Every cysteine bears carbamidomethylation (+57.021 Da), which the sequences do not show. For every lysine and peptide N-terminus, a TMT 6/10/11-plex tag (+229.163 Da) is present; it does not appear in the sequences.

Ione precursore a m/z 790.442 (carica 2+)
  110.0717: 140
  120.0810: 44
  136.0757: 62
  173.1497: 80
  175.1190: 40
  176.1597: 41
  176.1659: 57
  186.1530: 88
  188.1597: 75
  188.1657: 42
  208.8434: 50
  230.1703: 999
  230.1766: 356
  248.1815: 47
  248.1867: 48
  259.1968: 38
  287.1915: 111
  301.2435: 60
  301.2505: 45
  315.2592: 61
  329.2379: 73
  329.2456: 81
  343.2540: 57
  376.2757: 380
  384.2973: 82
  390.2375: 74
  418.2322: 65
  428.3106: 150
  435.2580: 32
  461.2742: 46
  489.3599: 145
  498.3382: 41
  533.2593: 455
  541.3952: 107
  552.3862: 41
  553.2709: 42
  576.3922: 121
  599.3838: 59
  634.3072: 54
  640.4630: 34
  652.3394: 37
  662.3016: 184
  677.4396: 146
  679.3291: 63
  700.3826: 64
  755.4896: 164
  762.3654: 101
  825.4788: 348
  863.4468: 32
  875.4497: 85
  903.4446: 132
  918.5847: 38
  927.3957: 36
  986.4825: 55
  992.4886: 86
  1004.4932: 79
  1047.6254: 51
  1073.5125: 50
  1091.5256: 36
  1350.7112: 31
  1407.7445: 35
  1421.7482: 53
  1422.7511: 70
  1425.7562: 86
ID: GMDEQLTSLK
Match probability: 99%
PTMs: only the fixed ones | Chemical formula: C62[13C]8H120N14[15N]2O22S | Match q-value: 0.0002 | Protein: Utrophin (UTRN, P46939) | Organism: Homo sapiens | Observed mass: 1578.869 Da
Fragment ions: [(230.1703, "tag ion"), (259.1968, "a1"), (287.1915, "b1"), (376.2757, "y1"), (390.2375, "a2"), (418.2322, "b2"), (489.3599, "y2"), (533.2593, "b3"), (576.3922, "y3"), (634.3072, "a4"), (662.3016, "b4"), (677.4396, "y4"), (875.4497, "a6"), (903.4446, "b6"), (918.5847, "y6"), (986.4825, "b7-H2O"), (1004.4932, "b7"), (1047.6254, "y7"), (1073.5125, "b8-H2O"), (1091.5256, "b8")]

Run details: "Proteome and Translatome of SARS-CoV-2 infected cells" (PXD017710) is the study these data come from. This one is from Homo sapiens. Recorded for this sample: run type: fraction series; material: cells; fraction: 4. Peptides were generated by digestion with trypsin. The mass spectrometer used was Q Exactive HF, with HCD as the fragmentation method.